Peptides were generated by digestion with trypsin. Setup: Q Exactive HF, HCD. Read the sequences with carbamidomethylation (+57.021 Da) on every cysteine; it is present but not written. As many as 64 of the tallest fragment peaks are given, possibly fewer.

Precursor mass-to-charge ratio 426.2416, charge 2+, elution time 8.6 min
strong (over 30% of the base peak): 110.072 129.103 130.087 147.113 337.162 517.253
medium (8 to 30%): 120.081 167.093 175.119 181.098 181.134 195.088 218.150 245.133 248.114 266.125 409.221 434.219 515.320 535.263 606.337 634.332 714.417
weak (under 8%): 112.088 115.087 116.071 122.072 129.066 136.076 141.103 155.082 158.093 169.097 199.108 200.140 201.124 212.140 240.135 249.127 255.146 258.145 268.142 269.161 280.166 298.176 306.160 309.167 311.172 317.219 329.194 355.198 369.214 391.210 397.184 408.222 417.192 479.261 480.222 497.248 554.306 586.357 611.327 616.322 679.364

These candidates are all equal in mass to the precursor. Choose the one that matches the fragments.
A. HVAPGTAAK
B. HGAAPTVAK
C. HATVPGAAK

Answer: B
How many b and y ions does each candidate match? 4 for A, 12 for B and 5 for C.

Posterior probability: 99%
Fragment annotation: 110.072 [Imm-H] | 129.066 [internal GA] | 129.103 [y1-H2O] | 130.087 [y1-NH3] | 141.103 [internal AP-CO] | 147.113 [y1] | 167.093 [a2] | 169.097 [internal AP] | 181.098 [internal PT-H2O] | 195.088 [b2] | 199.108 [internal PT] | 200.140 [y2-H2O] | 201.124 [y2-NH3] | 218.150 [y2] | 240.135 [internal AAP] | 248.114 [b3-H2O] | 266.125 [b3] | 280.166 [internal PTV-H2O] | 298.176 [internal PTV] | 309.167 [a4] | 317.219 [y3] | 337.162 [b4] | 369.214 [internal APTV] | 434.219 [b5] | 515.320 [y5] | 517.253 [b6-H2O] | 535.263 [b6] | 586.357 [y6] | 606.337 [a7] | 616.322 [b7-H2O] | 634.332 [b7] | 714.417 [y8]